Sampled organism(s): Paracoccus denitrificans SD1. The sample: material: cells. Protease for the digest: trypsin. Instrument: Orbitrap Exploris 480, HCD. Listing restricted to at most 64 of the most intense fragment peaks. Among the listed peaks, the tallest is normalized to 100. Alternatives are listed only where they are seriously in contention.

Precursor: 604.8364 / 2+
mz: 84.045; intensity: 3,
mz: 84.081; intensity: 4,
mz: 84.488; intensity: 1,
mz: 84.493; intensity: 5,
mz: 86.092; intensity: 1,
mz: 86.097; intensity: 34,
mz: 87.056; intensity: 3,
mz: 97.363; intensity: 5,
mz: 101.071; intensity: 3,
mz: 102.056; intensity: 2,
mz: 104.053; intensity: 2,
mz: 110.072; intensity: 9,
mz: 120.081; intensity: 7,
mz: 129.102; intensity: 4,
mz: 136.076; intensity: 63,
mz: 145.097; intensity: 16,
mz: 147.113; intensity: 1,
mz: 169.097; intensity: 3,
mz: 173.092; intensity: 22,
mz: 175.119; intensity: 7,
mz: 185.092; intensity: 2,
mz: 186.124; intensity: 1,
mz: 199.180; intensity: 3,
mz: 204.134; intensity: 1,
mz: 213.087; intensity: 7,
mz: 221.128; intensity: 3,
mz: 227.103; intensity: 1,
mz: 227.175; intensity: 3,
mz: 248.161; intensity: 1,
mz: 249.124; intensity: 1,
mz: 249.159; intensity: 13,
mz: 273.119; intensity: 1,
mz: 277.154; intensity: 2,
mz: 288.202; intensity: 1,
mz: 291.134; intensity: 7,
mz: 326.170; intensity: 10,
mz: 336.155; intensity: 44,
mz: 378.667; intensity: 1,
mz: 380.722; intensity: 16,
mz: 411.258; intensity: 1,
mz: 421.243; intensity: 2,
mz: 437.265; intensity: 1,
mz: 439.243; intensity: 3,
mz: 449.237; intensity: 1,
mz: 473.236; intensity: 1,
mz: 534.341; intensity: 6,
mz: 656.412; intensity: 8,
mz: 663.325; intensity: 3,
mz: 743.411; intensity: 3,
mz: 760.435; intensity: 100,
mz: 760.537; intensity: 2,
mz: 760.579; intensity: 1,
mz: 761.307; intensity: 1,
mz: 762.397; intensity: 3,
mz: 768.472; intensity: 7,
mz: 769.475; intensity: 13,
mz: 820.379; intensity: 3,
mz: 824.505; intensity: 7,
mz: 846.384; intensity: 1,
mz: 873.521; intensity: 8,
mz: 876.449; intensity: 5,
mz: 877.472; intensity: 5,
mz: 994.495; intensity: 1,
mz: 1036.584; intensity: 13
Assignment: TAYIPEFVLR
Chance of being right: 99%
Also possible: none found
Modifications: none; Elemental formula: C58H89N13O15; Precursor error: -1.5 ppm; Backbone bonds with an ion: 6 of 9; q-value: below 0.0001; From protein: Rhomboid family protein (Pden_3954, A1B926); Taxon: Paracoccus denitrificans; Observed mass: 1207.658 Da
Peak labels: 84.05 -> immonium E-H2O | 86.10 -> immonium L/I | 102.06 -> immonium E | 120.08 -> immonium F | 136.08 -> immonium Y | 145.10 -> a2 | 173.09 -> b2 | 175.12 -> y1 | 227.10 -> int. PE | 249.16 -> int. YI-CO | 277.15 -> int. YI | 288.20 -> y2 | 336.16 -> b3 | 380.72 -> y6++ | 421.24 -> a4 | 437.27 -> y7++ | 449.24 -> b4 | 473.24 -> int. PEFV | 534.34 -> y4 | 743.41 -> y6-NH3 | 760.44 -> y6 | 873.52 -> y7 | 1036.58 -> y8